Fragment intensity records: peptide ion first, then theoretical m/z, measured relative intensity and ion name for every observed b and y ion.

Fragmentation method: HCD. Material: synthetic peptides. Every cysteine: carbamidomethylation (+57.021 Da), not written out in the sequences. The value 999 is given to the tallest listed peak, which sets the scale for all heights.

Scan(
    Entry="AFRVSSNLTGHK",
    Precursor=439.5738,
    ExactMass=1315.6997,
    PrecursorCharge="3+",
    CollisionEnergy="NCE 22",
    ions=[(147.113, 51, "y_1"), (219.113, 62, "b_2"), (221.624, 83, "y_4^2"), (237.645, 8, "b_4^2"), (278.166, 105, "y_5^2"), (281.161, 30, "b_5^2"), (284.172, 42, "y_2"), (324.677, 26, "b_6^2"), (335.188, 87, "y_6^2"), (341.193, 234, "y_3"), (375.214, 31, "b_3"), (378.704, 38, "y_7^2"), (381.698, 151, "b_7^2"), (422.220, 68, "y_8^2"), (438.240, 137, "b_8^2"), (442.241, 999, "y_4"), (471.754, 10, "y_9^2"), (474.282, 35, "b_4"), (488.764, 59, "b_9^2"), (549.804, 422, "y_10^2"), (555.325, 254, "y_5"), (561.314, 101, "b_5"), (585.804, 61, "b_11^2"), (623.339, 156, "y_11^2"), (648.346, 165, "b_6"), (669.368, 79, "y_6"), (756.400, 37, "y_7"), (762.389, 618, "b_7"), (843.432, 7, "y_8"), (875.473, 65, "b_8"), (1033.542, 10, "b_10")]
)

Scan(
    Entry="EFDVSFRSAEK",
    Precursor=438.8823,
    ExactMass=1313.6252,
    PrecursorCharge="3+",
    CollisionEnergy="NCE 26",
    ions=[(147.113, 54, "y_1"), (276.155, 8, "y_2"), (277.118, 6, "b_2"), (295.666, 13, "y_5^2"), (347.193, 5, "y_3"), (369.201, 99, "y_6^2"), (392.145, 1, "b_3"), (412.717, 999, "y_7^2"), (434.225, 19, "y_4"), (462.251, 297, "y_8^2"), (519.764, 695, "y_9^2"), (590.326, 6, "y_5"), (593.299, 45, "y_10^2"), (737.394, 12, "y_6"), (824.426, 50, "y_7"), (1039.484, 2, "b_9")]
)

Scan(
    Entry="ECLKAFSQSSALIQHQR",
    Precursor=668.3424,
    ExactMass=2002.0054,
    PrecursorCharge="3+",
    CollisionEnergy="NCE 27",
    ions=[(175.119, 207, "y_1"), (220.622, 86, "y_3^2"), (284.651, 49, "y_4^2"), (290.081, 315, "b_2"), (303.178, 247, "y_2"), (341.193, 199, "y_5^2"), (397.735, 218, "y_6^2"), (403.165, 110, "b_3"), (433.254, 161, "y_7^2"), (440.236, 489, "y_3"), (476.770, 140, "y_8^2"), (482.731, 58, "b_8^2"), (520.286, 138, "y_9^2"), (526.247, 58, "b_9^2"), (531.260, 30, "b_4"), (568.295, 885, "y_4"), (569.763, 69, "b_10^2"), (602.297, 83, "b_5"), (605.282, 117, "b_11^2"), (627.831, 132, "y_11^2"), (661.824, 69, "b_12^2"), (681.379, 999, "y_5"), (701.365, 206, "y_12^2"), (718.366, 28, "b_13^2"), (736.884, 435, "y_13^2"), (749.365, 70, "b_6"), (794.463, 515, "y_6"), (800.931, 430, "y_14^2"), (836.397, 56, "b_7"), (850.925, 49, "b_15^2"), (857.473, 254, "y_15^2"), (865.500, 322, "y_7"), (937.489, 30, "y_16^2"), (952.532, 280, "y_8"), (964.456, 49, "b_8"), (1039.564, 267, "y_9"), (1051.488, 44, "b_9"), (1138.520, 31, "b_10"), (1209.557, 137, "b_11"), (1322.641, 73, "b_12"), (1435.725, 20, "b_13")]
)